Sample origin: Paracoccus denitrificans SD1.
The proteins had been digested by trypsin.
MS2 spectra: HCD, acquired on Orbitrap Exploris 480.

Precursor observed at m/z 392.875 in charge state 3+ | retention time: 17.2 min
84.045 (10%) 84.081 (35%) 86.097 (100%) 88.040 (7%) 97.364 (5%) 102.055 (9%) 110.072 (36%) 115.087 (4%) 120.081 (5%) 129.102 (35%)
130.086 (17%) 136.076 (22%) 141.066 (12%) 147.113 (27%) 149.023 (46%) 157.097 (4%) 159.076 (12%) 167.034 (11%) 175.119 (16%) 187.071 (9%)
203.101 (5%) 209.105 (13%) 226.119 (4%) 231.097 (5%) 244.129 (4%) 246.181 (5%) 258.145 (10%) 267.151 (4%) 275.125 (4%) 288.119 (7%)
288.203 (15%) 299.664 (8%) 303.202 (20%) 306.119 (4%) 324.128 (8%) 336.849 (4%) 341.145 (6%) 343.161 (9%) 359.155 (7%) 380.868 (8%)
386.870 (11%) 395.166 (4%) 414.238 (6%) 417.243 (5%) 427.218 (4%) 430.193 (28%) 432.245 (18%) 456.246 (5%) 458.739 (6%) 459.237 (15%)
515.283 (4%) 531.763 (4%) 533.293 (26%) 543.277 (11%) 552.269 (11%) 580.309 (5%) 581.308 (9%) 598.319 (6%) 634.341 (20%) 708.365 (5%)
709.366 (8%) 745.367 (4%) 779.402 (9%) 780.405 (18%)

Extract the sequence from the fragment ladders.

A precursor at m/z 392.875 with charge 3+ means a neutral mass of 1175.603 Da.

y series from the C-terminal end, starting value H2O + H+ (19.018):
y1 147.113: +128.095 = K
y2 246.181: +99.068 = V
y3 303.202: +57.021 = G
y4 432.245: +129.043 = E
y5 533.293: +101.048 = T
y6 634.341: +101.048 = T
Last y ion to whole peptide (MH+): 542.27 = an unread stretch

b series from the N-terminal end, starting value H+ (1.007):
b2 244.129: +243.122 = a gap consistent with D + K, or R + S
b3 359.155: +115.026 = D
b4 430.193: +71.038 = A
b5 543.277: +113.084 = L/I
b7 745.367: +202.090 = a gap consistent with A + M, or C + V, or T + T

Reading, N- to C-terminus: (243.122 Da)DALTTEGVK (unresolved stretches are given as masses). I and L are not distinguished.

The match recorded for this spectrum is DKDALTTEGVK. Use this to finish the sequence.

Gap 243.122 -> DK (243.122)
Total: 1175.603 Da calculated, 1175.603 Da from the precursor.

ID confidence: 0.99
Peaks accounted for: immonium L/I at 86.097 | immonium K-NH3 at 84.081 | y1-H2O+ at 129.102 | b4+ at 430.193 | y1+ at 147.113 | y5+ at 533.293 | y3+ at 303.202 | y6+ at 634.341 | y4+ at 432.245 | y1-NH3+ at 130.086 | b5+ at 543.277 | precursor-H2O+++ at 386.870 | immonium E-H2O at 84.045 | y5-H2O++ at 258.145 | immonium E at 102.055 | internal-TEG at 288.119 | a1+ at 88.040 | b3+ at 359.155 | b3-H2O+ at 341.145 | y4-H2O+ at 414.238 | y9-NH3++ at 458.739 | y2+ at 246.181 | internal-TT at 203.101 | internal-TE at 231.097 | b2-H2O+ at 226.119 | b2+ at 244.129 | y5++ at 267.151 | y5-H2O+ at 515.283 | internal-GV at 157.097 | b7+ at 745.367
Probably co-isolated: ADAHAQYEIR/3 at m/z 391.86, with y1+ at 175.119 | b2+ at 187.071 | y2+ at 288.203 | b4+ at 395.166 | y3+ at 417.243 | y4+ at 580.309 | y5+ at 708.365 | y6+ at 779.402